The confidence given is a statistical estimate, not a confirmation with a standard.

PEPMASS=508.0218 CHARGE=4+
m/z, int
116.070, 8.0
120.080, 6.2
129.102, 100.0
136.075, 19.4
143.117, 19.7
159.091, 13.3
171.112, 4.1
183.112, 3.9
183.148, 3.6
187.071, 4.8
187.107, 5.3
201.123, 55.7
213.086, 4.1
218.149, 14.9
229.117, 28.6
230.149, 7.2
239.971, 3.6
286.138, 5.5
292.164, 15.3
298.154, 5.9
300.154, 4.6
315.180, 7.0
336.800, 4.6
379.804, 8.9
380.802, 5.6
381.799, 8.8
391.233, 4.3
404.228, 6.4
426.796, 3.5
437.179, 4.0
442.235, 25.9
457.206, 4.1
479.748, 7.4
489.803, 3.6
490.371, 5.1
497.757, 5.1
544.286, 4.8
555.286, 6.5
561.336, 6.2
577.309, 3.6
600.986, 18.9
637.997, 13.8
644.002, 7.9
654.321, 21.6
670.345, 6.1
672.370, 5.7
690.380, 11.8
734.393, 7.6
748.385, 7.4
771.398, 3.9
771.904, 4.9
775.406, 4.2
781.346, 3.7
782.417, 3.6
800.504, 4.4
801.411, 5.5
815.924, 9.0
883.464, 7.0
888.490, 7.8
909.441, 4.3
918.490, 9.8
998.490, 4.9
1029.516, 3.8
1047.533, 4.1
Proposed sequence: VEGIYKVEIDTKSYWKA
Confidence: 99%
Molecular formula: C95H145N21O28 | Mass error: +0.6 ppm | Share of listed intensity explained: 56% | Bonds covered: 13 of 16 | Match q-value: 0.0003 | Protein: Transthyretin (TTR, P02766) | Location: 85-101 | Species: Homo sapiens | Stretches of unproven order: V7-E8, S13-Y14, K16-A17
Peak identities: imm. Y = 136.075, internal GI-CO = 143.117, imm. W = 159.091, internal GI = 171.112, internal EG = 187.071, a2 = 201.123, y2 = 218.149, b2 = 229.117, internal TK = 230.149, b3 = 286.138, internal YK = 292.164, internal EGI = 300.154, internal WK = 315.180, internal YKV = 391.233, y3 = 404.228, internal SYW = 437.179, y7^2+ = 442.235, y13^3+ = 544.286, y15^3+ = 600.986, y16^3+ = 644.002, y5 = 654.321, y11^2+ = 670.345, b6-H2O = 672.370, b6 = 690.380, y12^2+ = 734.393, y6 = 782.417, y13^2+ = 815.924, y7 = 883.464, b8 = 918.490, y8 = 998.490

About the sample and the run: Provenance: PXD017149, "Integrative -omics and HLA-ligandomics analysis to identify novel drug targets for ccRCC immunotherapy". The sample material stems from Homo sapiens. Recorded for this sample: material: tumor tissue; clinical group: clear cell renal cell carcinoma; extract: HLA class II peptides (Tü39 and L243 immunoprecipitation). The spectra come from peptides that were not subjected to protease digestion. How were the spectra acquired? On LTQ Orbitrap, using HCD.